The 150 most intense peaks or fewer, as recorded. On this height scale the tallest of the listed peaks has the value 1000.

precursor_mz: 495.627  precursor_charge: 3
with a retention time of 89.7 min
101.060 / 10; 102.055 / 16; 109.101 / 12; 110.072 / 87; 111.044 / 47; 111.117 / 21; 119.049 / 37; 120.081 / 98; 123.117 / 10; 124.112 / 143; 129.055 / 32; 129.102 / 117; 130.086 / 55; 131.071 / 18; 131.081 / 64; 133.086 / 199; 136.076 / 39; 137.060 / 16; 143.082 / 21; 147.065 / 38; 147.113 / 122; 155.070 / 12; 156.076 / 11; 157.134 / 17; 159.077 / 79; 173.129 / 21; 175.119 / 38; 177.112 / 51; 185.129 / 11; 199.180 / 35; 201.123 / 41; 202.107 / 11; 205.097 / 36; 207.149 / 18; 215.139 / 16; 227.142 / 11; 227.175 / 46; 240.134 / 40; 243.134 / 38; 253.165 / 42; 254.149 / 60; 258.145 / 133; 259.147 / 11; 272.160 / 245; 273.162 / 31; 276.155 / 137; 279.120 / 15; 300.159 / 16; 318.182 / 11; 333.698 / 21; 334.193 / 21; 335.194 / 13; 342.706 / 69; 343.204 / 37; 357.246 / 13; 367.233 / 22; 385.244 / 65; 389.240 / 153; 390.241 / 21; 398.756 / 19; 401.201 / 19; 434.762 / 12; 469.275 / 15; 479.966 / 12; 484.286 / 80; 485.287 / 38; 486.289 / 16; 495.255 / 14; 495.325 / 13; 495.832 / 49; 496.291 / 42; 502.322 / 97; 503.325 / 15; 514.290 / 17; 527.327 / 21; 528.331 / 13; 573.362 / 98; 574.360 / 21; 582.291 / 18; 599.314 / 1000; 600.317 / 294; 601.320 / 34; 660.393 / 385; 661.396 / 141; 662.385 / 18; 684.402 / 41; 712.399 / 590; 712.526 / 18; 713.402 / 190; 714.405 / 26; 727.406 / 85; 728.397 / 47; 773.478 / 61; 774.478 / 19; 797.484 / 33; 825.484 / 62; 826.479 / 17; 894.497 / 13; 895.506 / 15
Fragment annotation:
  147.113 y1+ +K
  276.155 y2+ +E
  389.240 y3+ +L
  502.322 y4+ +L
  573.362 y5+ +A
  660.393 y6+ +S
  773.478 y7+ +L
  484.286 b4+
  599.314 b5+ +D
  300.159 b5++
  712.399 b6+ +L
  825.484 b7+ +L
  129.102 y1-H2O+
  130.086 y1-NH3+
  258.145 y2-H2O+
  253.165 b2-NH3+
  582.291 b5-NH3+
  894.497 b8-H2O+
  684.402 a6+
  797.484 a7+
  131.081 internal SA-CO
  157.134 internal AL-CO
  159.077 internal SA
  173.129 internal LS-CO
  185.129 internal AL
  199.180 internal LL-CO
  201.123 internal LS
  215.139 internal LE-CO
  227.175 internal LL
  243.134 internal LE
  254.149 internal LSA-H2O
  272.160 internal LSA
  385.244 internal LLSA
  102.055 imm. E
  259.147 y2-H2O+ isotope
  273.162 internal LSA isotope
  390.241 y3+ isotope
  485.287 b4+ isotope
  486.289 b4+ 2nd isotope
  503.325 y4+ isotope
  574.360 y5+ isotope
  600.317 b5+ isotope
  601.320 b5+ 2nd isotope
  661.396 y6+ isotope
  713.402 b6+ isotope
  714.405 b6+ 2nd isotope
  774.478 y7+ isotope
Ranking: {"LRVDDLLSALLEK": 0.99}
Mods: none | Molecular formula: C66H117N17O21 | Intensity explained: 74% | Neutral mass: 1483.859 Da

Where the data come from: Sample: Drosophila melanogaster. Digestion was done with trypsin. Measured on Q Exactive (HCD).